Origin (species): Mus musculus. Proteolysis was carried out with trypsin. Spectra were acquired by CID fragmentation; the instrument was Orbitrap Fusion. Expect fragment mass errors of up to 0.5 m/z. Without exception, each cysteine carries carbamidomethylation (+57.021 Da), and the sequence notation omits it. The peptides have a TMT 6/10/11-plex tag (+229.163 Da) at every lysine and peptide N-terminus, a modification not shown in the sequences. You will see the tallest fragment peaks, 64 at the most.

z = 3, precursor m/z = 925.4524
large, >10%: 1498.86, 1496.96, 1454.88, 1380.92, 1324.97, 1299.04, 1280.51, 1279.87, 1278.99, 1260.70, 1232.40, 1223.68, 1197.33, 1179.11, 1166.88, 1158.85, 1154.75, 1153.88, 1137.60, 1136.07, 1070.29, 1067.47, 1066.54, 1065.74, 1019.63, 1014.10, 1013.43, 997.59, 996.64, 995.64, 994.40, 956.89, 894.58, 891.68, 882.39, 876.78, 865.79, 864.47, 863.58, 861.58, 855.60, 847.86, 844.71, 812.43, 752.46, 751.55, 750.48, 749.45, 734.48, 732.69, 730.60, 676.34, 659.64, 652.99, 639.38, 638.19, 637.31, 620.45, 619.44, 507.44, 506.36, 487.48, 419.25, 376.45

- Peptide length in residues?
  Length: 25 residues.

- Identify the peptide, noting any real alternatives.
  GTVTAANSSFLTDGASAMLIMSEDR, probability 99%

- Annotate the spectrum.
    419.25 y(3)
  487.48 b(3)
  506.36 y(4)
  619.44 y(5)-H2O
  620.45 y(5)-NH3
  637.31 y(5)
  659.64 b(5)
  730.60 b(6)
  750.48 y(6)
  844.71 b(7)
  855.60 b(16)^2
  863.58 y(7)
  994.40 y(8)
  1013.43 b(19)^2
  1065.74 y(9)
  1066.54 y(9) 13C
  1223.68 y(11)
  1278.99 b(11)
  1496.96 y(14)

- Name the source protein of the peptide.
  Trifunctional enzyme subunit beta, mitochondrial (Hadhb, Q99JY0), residues 302 to 326.

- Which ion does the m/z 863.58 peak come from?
  Ion: y(7). m/z: 863.58. Corresponds to the last 7 residues (LIMSEDR), charge 1+.

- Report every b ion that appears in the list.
  b3, b5, b6, b7, b11, b16 and b19.

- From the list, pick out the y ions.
  y3, y4, y5, y6, y7, y8, y9, y11 and y14.